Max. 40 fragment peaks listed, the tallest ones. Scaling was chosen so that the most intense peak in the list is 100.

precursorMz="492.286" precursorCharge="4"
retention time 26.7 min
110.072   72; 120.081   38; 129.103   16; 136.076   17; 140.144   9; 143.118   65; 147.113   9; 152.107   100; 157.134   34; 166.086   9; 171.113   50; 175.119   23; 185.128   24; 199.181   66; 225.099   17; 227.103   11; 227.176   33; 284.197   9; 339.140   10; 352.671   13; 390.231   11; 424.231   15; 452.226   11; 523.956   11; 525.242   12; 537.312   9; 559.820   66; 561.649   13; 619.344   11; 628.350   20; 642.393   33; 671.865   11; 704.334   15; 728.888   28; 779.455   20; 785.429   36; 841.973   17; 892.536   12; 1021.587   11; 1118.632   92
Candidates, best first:
1. VALLLNSHPELHSK(+68.03)IAR - 90%
Modified residues: crotonylation on K14 | Elemental formula: C89H148N26O24 | Calculated monoisotopic mass: 1965.1160 Da | Bond coverage: 12 of 16 | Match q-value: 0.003 | Taxon: Escherichia coli | Observed mass: 1965.115 Da | Residues the ladder does not order: V1-A2, S13-A16
Peak annotations:
mz,ion
110.07,imm(H)
143.12,a2
157.13,internal AL-CO
171.11,b2
175.12,y1
185.13,internal AL
199.18,internal LL-CO
225.10,internal SH
227.10,internal PE
227.18,internal LL
284.20,b3
339.14,internal NSH
390.23,y6++
452.23,internal LNSH
523.96,y13+++
559.82,y9++
561.65,y14+++
619.34,y10-H2O++
628.35,y10++
642.39,y5
671.87,y11++
728.89,y12++
779.46,y6
785.43,y13++
841.97,y14++
892.54,y7
1021.59,y8
1118.63,y9

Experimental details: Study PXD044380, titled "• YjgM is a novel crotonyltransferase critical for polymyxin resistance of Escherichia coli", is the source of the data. The sample derives from Escherichia coli. Whole-cell protein digested with trypsin; crotonyl-lysine peptides enriched with anti-crotonyl resin; nanoLC on a 15 cm C18 column with a 40 min gradient; NSI Q Exactive Plus MS/MS. Conditions of this sample: material: whole-cell protein; genotype: wild type; extract: crotonyl-lysine peptide enrichment. Digestion of the proteins employed trypsin. The fragmentation method was HCD.